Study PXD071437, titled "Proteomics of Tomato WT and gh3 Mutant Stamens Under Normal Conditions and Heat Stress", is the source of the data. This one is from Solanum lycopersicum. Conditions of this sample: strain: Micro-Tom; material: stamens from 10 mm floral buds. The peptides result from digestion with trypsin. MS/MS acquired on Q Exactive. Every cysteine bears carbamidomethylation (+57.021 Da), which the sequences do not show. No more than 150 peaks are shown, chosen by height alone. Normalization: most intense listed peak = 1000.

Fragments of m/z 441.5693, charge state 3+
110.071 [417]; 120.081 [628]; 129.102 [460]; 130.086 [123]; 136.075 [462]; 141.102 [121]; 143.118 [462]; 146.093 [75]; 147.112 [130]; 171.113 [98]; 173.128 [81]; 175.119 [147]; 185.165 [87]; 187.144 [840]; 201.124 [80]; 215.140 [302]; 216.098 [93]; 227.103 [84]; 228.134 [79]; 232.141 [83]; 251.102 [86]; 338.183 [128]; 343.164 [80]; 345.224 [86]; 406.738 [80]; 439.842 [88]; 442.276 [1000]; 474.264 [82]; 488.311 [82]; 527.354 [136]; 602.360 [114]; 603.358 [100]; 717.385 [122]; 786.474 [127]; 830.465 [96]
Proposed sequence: TLYDLDKELGR
Reliability: 99%
Molecular formula: C58H95N15O20 | Matched intensity: 33% | Backbone bonds with an ion: 8 of 10 | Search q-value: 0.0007 | Protein match: non-specific serine/threonine protein kinase (A0A3Q7GAT4) | Measured neutral mass: 1321.686 Da | Residues whose order the peaks leave open: T1-L2, Y3-D4
Fragment ions: 136.075 is Imm-Y | 175.119 is y1 | 187.144 is a2 | 215.140 is b2 | 232.141 is y2 | 345.224 is y3 | 406.738 is y7-H2O²⁺ | 474.264 is y4 | 602.360 is y5 | 717.385 is y6 | 830.465 is y7